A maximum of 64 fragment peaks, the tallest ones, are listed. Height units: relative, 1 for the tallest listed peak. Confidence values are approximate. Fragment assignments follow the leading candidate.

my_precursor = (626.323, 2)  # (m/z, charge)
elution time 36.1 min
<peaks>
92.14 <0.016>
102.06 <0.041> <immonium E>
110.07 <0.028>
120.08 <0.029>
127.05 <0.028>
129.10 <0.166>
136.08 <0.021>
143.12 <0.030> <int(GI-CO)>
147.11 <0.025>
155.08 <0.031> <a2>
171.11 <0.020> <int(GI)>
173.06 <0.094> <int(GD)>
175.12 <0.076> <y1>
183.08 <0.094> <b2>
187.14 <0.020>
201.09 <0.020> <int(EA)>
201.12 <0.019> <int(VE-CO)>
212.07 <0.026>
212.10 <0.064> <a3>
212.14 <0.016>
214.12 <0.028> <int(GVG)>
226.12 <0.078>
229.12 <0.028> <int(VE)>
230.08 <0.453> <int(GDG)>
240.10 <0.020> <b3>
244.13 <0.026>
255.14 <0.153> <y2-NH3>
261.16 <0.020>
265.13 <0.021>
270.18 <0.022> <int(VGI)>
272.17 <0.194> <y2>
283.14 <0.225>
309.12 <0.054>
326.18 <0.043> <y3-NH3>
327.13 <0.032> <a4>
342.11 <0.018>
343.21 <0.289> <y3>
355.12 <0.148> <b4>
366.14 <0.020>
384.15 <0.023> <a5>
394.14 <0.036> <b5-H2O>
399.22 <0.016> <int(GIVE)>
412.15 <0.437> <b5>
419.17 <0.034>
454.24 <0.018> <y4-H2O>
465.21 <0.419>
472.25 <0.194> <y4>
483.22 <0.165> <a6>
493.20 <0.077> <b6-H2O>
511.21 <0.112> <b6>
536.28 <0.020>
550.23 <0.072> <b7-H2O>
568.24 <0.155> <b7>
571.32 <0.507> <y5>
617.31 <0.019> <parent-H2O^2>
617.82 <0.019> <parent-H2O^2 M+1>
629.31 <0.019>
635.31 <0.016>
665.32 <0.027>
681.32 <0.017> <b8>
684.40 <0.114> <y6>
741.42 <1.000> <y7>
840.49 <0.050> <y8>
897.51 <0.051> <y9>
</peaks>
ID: [-17.0265]-QAGDGVGIVEAPR
Conf.: 99%
Modifications: cyclisation to pyroglutamate on the N-terminus
Calculated mass: 1250.6255 Da
Protein match: F420-non-reducing hydrogenase subunit A (mvhA, Q50783)
Measured neutral mass: 1250.631 Da
Order not shown by the fragments: Q1-A2

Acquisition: Proteolysis: trypsin. Mass spectrometer Q Exactive, fragmentation HCD.